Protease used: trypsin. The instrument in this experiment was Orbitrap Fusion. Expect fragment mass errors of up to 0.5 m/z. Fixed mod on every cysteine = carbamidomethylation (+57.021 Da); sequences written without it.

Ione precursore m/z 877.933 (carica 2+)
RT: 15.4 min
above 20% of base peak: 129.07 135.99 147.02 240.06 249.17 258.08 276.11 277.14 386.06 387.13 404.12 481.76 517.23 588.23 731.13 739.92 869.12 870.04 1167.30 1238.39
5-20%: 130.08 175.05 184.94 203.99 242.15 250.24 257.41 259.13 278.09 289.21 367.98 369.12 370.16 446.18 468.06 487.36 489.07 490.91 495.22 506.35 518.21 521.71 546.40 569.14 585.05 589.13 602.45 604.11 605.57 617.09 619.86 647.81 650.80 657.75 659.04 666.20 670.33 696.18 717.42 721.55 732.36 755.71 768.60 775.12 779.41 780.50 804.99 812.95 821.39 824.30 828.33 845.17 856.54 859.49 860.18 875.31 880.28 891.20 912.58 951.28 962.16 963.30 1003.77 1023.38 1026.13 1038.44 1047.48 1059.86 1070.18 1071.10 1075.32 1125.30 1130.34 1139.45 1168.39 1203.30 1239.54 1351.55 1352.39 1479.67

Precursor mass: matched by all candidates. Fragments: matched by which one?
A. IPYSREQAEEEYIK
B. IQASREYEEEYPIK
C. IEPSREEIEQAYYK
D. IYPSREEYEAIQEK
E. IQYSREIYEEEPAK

Option D. Totals of matched b and y ions: 7 for A, 7 for B, 3 for C, 20 for D and 5 for E.

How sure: secure, 99%
Fragment assignments:
m/z 129.07: y1-H2O
m/z 135.99: immonium Y
m/z 147.02: y1
m/z 249.17: a2
m/z 258.08: y2-H2O
m/z 276.11: y2
m/z 387.13: y3-NH3
m/z 404.12: y3
m/z 517.23: y4
m/z 518.21: y4 M+1
m/z 588.23: y5
m/z 589.13: y5 M+1
m/z 619.86: b10++
m/z 647.81: y10++
m/z 717.42: y6
m/z 739.92: y12++
m/z 804.99: b13++
m/z 821.39: y13++
m/z 869.12: prec-H2O++
m/z 875.31: b7
m/z 880.28: y7
m/z 1038.44: b8
m/z 1139.45: a9
m/z 1167.30: b9
m/z 1168.39: b9 M+1
m/z 1238.39: b10
m/z 1239.54: b10 M+1
m/z 1351.55: b11
m/z 1352.39: b11 M+1
m/z 1479.67: b12